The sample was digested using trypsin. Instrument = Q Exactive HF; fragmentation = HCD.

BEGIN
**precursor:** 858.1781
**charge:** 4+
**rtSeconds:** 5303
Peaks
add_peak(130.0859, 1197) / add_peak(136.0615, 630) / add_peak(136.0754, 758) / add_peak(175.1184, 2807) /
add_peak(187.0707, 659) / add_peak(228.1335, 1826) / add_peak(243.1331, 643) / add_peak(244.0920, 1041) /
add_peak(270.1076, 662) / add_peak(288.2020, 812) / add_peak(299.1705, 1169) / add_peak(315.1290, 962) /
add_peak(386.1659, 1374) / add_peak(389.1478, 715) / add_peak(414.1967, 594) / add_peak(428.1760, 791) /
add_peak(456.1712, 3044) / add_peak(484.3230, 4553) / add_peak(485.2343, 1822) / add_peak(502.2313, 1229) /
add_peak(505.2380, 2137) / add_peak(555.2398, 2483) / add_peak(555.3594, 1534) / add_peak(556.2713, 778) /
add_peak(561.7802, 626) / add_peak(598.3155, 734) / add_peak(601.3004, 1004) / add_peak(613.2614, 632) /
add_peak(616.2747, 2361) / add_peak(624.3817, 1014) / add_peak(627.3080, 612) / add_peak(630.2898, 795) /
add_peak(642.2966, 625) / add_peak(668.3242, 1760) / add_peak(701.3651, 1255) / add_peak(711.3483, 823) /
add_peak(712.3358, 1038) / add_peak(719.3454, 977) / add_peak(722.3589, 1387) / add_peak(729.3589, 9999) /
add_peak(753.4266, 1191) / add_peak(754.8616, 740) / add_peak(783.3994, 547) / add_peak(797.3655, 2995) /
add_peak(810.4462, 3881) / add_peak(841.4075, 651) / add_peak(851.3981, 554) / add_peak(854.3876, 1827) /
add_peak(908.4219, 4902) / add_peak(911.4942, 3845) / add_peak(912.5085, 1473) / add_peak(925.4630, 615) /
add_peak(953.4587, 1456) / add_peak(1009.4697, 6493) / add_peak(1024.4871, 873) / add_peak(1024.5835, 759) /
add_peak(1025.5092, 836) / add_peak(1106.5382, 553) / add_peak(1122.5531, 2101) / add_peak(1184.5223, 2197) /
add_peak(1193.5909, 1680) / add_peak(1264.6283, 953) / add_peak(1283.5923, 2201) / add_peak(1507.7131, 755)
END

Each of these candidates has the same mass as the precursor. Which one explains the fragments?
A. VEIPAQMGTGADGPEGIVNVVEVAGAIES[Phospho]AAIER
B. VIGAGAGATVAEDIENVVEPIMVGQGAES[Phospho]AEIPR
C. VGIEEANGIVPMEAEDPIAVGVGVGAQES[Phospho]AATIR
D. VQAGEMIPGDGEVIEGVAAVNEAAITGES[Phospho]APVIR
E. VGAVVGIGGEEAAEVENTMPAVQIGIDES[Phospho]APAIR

Best fit: D
Looking at matched b and y ions, we get 2 for A, 1 for B, 3 for C, 21 for D and 3 for E.

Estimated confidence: 0.90
Labelled peaks: 729.3589 is b7 | 1009.4697 is y9 | 908.4219 is y8 | 484.3230 is y4 | 810.4462 is y8-H3PO4 | 911.4942 is y9-H3PO4 | 456.1712 is PGDGE internal | 175.1184 is y1 | 555.2398 is PGDGEV internal | 616.2747 is b6 | 1283.5923 is b13 | 1184.5223 is b12 | 505.2380 is y9^2 | 1122.5531 is y10 | 228.1335 is b2 | 485.2343 is b5 | 1193.5909 is y11 | 555.3594 is y5 | 722.3589 is y6 | 386.1659 is QAGE internal | 701.3651 is a7 | 753.4266 is y7-H3PO4 | 299.1705 is b3 | 244.0920 is NE internal | 712.3358 is b7-NH3 | 624.3817 is y6-H3PO4 | 315.1290 is NEA internal | 1264.6283 is y12 | 711.3483 is b7-H2O | 288.2020 is y2 | 1024.5835 is y10-H3PO4 | 1507.7131 is y14 | 389.1478 is AGEM internal | 270.1076 is PGD internal | 187.0707 is GE internal | 243.1331 is IE internal | 561.7802 is y10^2 | 414.1967 is AVNE internal | 851.3981 is y7